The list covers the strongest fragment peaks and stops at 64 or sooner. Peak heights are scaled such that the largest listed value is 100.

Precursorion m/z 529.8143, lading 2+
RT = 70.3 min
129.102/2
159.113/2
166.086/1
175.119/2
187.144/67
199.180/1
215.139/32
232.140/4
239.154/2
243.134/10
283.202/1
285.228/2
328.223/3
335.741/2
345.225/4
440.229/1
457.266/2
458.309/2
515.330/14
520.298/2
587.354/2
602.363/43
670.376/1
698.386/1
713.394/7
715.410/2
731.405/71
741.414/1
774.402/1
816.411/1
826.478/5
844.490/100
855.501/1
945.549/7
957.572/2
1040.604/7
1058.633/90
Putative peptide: TLIESGIIGR (99%)
Modified residues: none
Chemical formula: C46H83N13O15
Monoisotopic mass: 1057.6132 Da
Precursor error: +0.8 ppm
Share of listed intensity explained: 74%
Cleavages seen: 9 of 9
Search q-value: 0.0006
Protein: ATP-binding cassette sub-family D member 3 (ABCD3, P28288)
Protein positions: 108-117
Observed mass: 1057.614 Da
Annotated peaks:
129.102/2 ?
159.113/2 ?
166.086/1 ?
175.119/2 y1
187.144/67 a2
199.180/1 ?
215.139/32 b2
232.140/4 y2
239.154/2 ?
243.134/10 int. IE
283.202/1 ?
285.228/2 ?
328.223/3 b3
335.741/2 ?
345.225/4 y3
440.229/1 ?
457.266/2 b4
458.309/2 y4
515.330/14 y5
520.298/2 ?
587.354/2 ?
602.363/43 y6
670.376/1 ?
698.386/1 ?
713.394/7 y7-H2O
715.410/2 ?
731.405/71 y7
741.414/1 ?
774.402/1 ?
816.411/1 ?
826.478/5 y8-H2O
844.490/100 y8
855.501/1 ?
945.549/7 ?
957.572/2 y9
1040.604/7 ?
1058.633/90 ?

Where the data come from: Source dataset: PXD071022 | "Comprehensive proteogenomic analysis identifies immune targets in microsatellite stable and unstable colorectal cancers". organism=Homo sapiens. Sample details: material: primary tumor tissue (colon); clinical group: colorectal adenocarcinoma; extract: HLA class I peptides (W6/32 immunoprecipitation). Digestion enzyme: none used. Measurements were performed with Orbitrap Ascend as the instrument.